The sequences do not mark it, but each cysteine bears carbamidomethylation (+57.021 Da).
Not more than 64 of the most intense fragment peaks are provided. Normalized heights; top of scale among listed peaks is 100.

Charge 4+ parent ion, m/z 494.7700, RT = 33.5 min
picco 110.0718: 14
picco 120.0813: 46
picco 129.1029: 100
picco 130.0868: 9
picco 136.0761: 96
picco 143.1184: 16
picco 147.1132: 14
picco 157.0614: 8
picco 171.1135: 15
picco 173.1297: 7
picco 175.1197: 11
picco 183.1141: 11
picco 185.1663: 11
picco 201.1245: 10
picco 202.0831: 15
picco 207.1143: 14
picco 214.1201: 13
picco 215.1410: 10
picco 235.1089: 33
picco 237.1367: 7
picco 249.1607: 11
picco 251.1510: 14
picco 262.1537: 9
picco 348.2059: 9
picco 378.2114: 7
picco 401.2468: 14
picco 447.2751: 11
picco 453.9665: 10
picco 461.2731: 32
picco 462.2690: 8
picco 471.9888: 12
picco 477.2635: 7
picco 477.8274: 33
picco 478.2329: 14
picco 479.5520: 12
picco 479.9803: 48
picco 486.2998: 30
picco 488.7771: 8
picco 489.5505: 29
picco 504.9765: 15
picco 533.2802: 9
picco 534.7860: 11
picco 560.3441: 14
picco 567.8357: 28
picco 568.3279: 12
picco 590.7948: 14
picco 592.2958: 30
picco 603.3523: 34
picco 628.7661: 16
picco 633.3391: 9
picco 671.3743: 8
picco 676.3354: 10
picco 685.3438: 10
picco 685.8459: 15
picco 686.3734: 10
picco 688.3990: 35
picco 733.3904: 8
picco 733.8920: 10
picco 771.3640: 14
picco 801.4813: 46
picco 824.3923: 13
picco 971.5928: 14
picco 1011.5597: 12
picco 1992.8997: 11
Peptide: AKGPGGTSDAYAVIQVGKEK [fairly high, 90%]
Modified residues: none | Chemical formula: C86H142N24O29 | Calculated monoisotopic mass: 1975.0375 Da | Precursor mass error: +6.8 ppm | Matched intensity: 43% | Protein: Rab11 family-interacting protein 1 (RAB11FIP1, Q6WKZ4) | Position in protein: 32-51 | Organism: Homo sapiens | Precursor neutral mass: 1975.051 Da | Order not fixed by the main ion series: A1-D9, A12-V13, G17-E19
Peak identities:
* 129.1029 = y1-H2O
* 130.0868 = y1-NH3
* 136.0761 = imm. Y
* 147.1132 = y1
* 183.1141 = b2-NH3
* 401.2468 = y7²⁺
* 461.2731 = y4
* 486.2998 = y9²⁺
* 560.3441 = y5
* 567.8357 = y10²⁺
* 603.3523 = y11²⁺
* 671.3743 = y6-NH3
* 688.3990 = y6
* 771.3640 = b9
* 801.4813 = y7
* 824.3923 = b10-H2O
* 971.5928 = y9

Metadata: Biological source: Homo sapiens. Protease used: trypsin. For these spectra the fragmentation method was HCD.